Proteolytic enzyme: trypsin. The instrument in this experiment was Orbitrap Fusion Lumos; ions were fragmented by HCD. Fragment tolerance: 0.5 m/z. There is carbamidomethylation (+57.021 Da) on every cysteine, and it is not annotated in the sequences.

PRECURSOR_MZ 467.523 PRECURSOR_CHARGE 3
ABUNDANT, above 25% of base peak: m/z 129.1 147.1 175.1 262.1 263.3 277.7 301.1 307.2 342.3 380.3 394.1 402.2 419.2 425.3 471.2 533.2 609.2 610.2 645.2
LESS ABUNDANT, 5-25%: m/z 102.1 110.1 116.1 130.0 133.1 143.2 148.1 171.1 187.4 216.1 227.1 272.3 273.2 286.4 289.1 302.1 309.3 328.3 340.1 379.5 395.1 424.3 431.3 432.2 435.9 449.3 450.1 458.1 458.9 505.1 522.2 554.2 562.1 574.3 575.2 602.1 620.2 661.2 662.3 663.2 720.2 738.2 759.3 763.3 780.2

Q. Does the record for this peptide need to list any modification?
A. None.

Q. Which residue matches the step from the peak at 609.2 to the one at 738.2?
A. Delta = 129.0; match: glutamate (E) (residue mass 129.0).

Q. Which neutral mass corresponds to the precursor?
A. 1399.547 Da, calculated as (m/z − 1.00728) × 3.

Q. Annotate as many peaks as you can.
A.
- y1 +K, 147.1
- y2 +C, 307.2
- y3 +S, 394.1
- y4 +Q, 522.2
- y5 +S, 609.2
- y6 +E, 738.2
- b2 +HY, 301.1
- b3 +T, 402.2
- b4 +C, 562.1
- b5 +T, 663.2
- y1-18, 129.1
- y2-18, 289.1
- b7-18^2, 431.3
- y3+i, 395.1
- y5+i, 610.2

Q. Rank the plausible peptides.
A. HYTCTESQSCK
Confidence: 0.99